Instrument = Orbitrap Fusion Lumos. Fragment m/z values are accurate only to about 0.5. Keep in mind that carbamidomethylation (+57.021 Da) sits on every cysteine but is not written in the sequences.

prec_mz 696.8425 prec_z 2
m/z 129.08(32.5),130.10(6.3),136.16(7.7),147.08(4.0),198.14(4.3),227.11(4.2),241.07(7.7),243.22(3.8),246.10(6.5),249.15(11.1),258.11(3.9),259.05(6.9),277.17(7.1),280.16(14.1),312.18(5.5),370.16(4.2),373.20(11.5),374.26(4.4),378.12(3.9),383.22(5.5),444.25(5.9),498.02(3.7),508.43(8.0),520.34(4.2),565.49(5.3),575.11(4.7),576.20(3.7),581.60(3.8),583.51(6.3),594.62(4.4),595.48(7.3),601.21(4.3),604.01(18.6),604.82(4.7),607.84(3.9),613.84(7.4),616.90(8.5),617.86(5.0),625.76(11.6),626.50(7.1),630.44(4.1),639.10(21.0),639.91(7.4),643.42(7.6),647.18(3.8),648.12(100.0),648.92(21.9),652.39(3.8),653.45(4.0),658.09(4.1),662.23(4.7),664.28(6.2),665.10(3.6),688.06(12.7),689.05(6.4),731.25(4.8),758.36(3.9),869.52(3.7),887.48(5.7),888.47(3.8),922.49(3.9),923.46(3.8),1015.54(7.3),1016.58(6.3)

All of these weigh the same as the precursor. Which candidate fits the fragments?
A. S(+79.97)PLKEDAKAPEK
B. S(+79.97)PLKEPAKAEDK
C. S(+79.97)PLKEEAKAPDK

It's A: S(+79.97)PLKEDAKAPEK.

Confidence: very strong
Assigned peaks:
* 147.08 = y1
* 373.20 = y3
* 444.25 = y4
* 643.42 = y6
* 758.36 = y7
* 887.48 = y8
* 1015.54 = y9
* 378.12 = b3
* 129.08 = y1-18
* 258.11 = y2-18
* 869.52 = y8-18
* 280.16 = b3-98
* 652.39 = b6-98
* 922.49 = b9-98
* 648.12 = p-98(2+)
* 688.06 = p-18(2+)
* 888.47 = y8+i